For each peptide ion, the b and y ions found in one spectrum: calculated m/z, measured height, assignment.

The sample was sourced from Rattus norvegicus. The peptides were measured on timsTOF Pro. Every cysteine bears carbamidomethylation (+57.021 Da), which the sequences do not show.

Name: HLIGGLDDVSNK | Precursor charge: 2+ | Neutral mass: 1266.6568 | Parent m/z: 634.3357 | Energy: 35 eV
251.150; 25 <b(2)+>
364.234; 50 <b(3)+>
447.256; 39 <y(4)+>
478.277; 18 <b(5)+>
562.283; 18 <y(5)+>
591.361; 24 <b(6)+>
677.310; 27 <y(6)+>
706.388; 27 <b(7)+>
790.394; 17 <y(7)+>
821.415; 28 <b(8)+>
847.416; 46 <y(8)+>
904.437; 100 <y(9)+>
920.484; 53 <b(9)+>
1007.516; 36 <b(10)+>
1017.521; 47 <y(10)+>
1130.605; 39 <y(11)+>
END

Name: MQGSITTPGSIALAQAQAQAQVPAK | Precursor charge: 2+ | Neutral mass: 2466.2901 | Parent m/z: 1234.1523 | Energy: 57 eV
315.203; 41 <y(3)+>
414.271; 44 <y(4)+>
517.244; 17 <b(5)+>
613.367; 33 <y(6)+>
618.292; 100 <b(6)+>
719.339; 23 <b(7)+>
741.425; 41 <y(7)+>
940.521; 21 <y(9)+>
1011.558; 18 <y(10)+>
1073.530; 62 <b(11)+>
1139.617; 24 <y(11)+>
1144.567; 26 <b(12)+>
1210.654; 7 <y(12)+>
END

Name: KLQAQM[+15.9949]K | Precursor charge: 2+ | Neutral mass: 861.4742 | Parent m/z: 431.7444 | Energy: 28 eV
242.186; 62 <b(2)+>
294.148; 100 <y(2)+>
422.207; 13 <y(3)+>
493.244; 31 <y(4)+>
569.341; 67 <b(5)+>
621.302; 63 <y(5)+>
716.376; 86 <b(6)+>
734.387; 92 <y(6)+>
END

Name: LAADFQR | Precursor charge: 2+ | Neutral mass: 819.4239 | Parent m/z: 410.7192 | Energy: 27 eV
303.178; 26 <y(2)+>
371.193; 42 <b(4)+>
450.246; 49 <y(3)+>
565.273; 29 <y(4)+>
636.310; 76 <y(5)+>
707.347; 100 <y(6)+>
END

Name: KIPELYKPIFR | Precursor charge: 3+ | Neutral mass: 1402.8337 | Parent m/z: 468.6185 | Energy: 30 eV
242.186; 24 <b(2)+>
322.187; 18 <y(2)+>
435.271; 13 <y(3)+>
468.282; 19 <b(4)+>
468.787; 19 <y(7)++>
532.324; 100 <y(4)+>
533.308; 20 <y(8)++>
581.366; 16 <b(5)+>
581.835; 95 <y(9)++>
638.377; 13 <y(10)++>
660.419; 20 <y(5)+>
823.482; 31 <y(6)+>
936.567; 14 <y(7)+>
1065.609; 14 <y(8)+>
1162.662; 14 <y(9)+>
END